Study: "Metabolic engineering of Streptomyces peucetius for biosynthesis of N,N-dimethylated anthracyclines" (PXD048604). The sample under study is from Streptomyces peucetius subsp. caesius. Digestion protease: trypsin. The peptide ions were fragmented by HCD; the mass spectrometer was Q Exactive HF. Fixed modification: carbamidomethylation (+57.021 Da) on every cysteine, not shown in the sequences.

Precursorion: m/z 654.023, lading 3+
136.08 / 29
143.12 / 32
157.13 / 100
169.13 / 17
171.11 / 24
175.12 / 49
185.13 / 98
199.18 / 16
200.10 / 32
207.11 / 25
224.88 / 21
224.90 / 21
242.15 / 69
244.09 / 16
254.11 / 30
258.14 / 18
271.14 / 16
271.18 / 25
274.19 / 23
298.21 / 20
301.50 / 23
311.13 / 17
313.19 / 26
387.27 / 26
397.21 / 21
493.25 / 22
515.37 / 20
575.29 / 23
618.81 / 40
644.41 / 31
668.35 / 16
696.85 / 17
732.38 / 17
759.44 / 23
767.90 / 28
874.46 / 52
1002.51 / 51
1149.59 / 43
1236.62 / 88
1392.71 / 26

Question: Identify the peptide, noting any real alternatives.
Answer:
1) ALLQAAGVSFQDDEKLVR: firm

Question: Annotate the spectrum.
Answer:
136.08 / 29 [?]
143.12 / 32 [?]
157.13 / 100 [a2]
169.13 / 17 [?]
171.11 / 24 [?]
175.12 / 49 [y1]
185.13 / 98 [b2]
199.18 / 16 [?]
200.10 / 32 [QA internal]
207.11 / 25 [?]
224.88 / 21 [?]
224.90 / 21 [?]
242.15 / 69 [LQ internal]
244.09 / 16 [QD internal]
254.11 / 30 [?]
258.14 / 18 [EK internal]
271.14 / 16 [?]
271.18 / 25 [?]
274.19 / 23 [y2]
298.21 / 20 [b3]
301.50 / 23 [?]
311.13 / 17 [?]
313.19 / 26 [LQA internal]
387.27 / 26 [y3]
397.21 / 21 [?]
493.25 / 22 [y8-NH3++]
515.37 / 20 [y4]
575.29 / 23 [y9++]
618.81 / 40 [y10++]
644.41 / 31 [y5]
668.35 / 16 [y11++]
696.85 / 17 [y12++]
732.38 / 17 [y13++]
759.44 / 23 [y6]
767.90 / 28 [y14++]
874.46 / 52 [y7]
1002.51 / 51 [y8]
1149.59 / 43 [y9]
1236.62 / 88 [y10]
1392.71 / 26 [y12]